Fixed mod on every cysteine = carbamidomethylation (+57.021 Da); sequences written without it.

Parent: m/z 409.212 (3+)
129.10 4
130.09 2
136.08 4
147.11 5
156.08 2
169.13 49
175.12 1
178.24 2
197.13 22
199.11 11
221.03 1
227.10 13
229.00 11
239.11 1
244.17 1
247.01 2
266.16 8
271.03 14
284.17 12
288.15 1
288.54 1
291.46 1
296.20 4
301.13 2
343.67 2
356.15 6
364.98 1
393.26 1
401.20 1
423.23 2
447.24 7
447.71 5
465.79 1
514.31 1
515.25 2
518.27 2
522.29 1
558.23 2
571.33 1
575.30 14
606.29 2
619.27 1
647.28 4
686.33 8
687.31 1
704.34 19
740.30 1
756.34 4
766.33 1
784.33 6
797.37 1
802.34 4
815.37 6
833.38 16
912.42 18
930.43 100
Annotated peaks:
- 147.11: y1
- 284.17: y2
- 447.24: y3
- 518.27: y4
- 575.30: y5
- 288.15: y5++
- 704.34: y6
- 833.38: y7
- 930.43: y8
- 515.25: y9++
- 197.13: b2
- 296.20: b3
- 393.26: b4
- 522.29: b5
- 129.10: y1-H2O
- 130.09: y1-NH3
- 266.16: y2-H2O
- 686.33: y6-H2O
- 687.31: y6-NH3
- 343.67: y6-H2O++
- 815.37: y7-H2O
- 912.42: y8-H2O
- 169.13: a2
- 199.11: int. PE-CO
- 227.10: int. PE
- 301.13: int. YH
- 356.15: int. PEE
- 423.23: int. PVPE
- 136.08: immonium Y
Top candidate: VPVPEEGAYHK (firm)
Modified residues: none
Chemical formula: C56H84N14O17
Intensity explained: 82%
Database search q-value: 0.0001
Protein's organism: Trichoplusia ni
Neutral mass: 1224.614 Da

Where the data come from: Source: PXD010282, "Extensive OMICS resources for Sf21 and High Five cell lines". The study's record names Spodoptera frugiperda and Trichoplusia ni. Experimental condition: strain: High Five; material: cells; extract: tryptic peptides, high pH reversed-phase prefractionated; method: MaxQuant Andromeda peak list, HCD FTMS. The peptides result from digestion with trypsin. The software merged each recognised isotope cluster into one peak at charge 1.